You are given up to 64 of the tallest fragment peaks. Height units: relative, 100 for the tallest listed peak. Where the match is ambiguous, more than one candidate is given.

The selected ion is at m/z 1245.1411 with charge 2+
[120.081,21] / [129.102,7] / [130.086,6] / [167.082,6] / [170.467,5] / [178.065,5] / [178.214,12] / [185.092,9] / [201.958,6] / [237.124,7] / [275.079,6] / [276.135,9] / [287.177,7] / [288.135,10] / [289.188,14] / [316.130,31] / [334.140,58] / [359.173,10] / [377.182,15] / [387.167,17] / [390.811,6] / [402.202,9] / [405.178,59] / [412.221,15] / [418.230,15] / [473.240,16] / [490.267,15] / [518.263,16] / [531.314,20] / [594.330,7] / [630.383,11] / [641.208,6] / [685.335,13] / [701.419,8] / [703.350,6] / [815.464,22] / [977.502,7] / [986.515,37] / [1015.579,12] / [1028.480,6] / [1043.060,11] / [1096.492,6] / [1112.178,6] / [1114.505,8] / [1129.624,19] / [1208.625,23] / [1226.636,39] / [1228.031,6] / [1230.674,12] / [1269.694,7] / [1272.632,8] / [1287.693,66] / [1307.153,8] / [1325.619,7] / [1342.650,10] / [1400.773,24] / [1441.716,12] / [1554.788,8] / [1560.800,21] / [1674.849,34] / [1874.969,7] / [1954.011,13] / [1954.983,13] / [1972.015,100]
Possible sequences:
1) EGFAIPSINC[+57.0215]IGTNSINAVLEAAK	confident
PTMs: carbamidomethylation on C10; Molecular formula: C108H177N29O36S; Calculated monoisotopic mass: 2488.2632 Da; Mass error: +1.8 ppm; Matched intensity: 73%; Bond coverage: 16 of 23; Precursor neutral mass: 2488.268 Da; Residues the ladder does not order: E1-F3, S7-N9, S15-I16, A22-K24
Peak annotations: immonium F at 120.08, y1-H2O at 129.10, y1-NH3 at 130.09, int. PS-H2O at 167.08, int. PS at 185.09, int. NC[+57.0215] at 275.08, int. GFA at 276.14, y3 at 289.19, b3-H2O at 316.13, b3 at 334.14, a4 at 377.18, b4-H2O at 387.17, b4 at 405.18, int. PSIN at 412.22, y4 at 418.23, a5 at 490.27, b5 at 518.26, y5 at 531.31, y6 at 630.38, int. PSINC[+57.0215]I at 685.34, y7 at 701.42, y8 at 815.46, y19-H2O++ at 977.50, y19++ at 986.52, y10 at 1015.58, y20++ at 1043.06, y11 at 1129.62, y12 at 1230.67, y13-H2O at 1269.69, y13 at 1287.69, b13-H2O at 1342.65, y14 at 1400.77, y15 at 1560.80, y18 at 1874.97, y19-H2O at 1954.01, y19-NH3 at 1954.98, y19 at 1972.02

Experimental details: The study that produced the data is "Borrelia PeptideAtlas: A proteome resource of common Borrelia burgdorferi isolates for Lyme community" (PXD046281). Sample organism: Borreliella burgdorferi.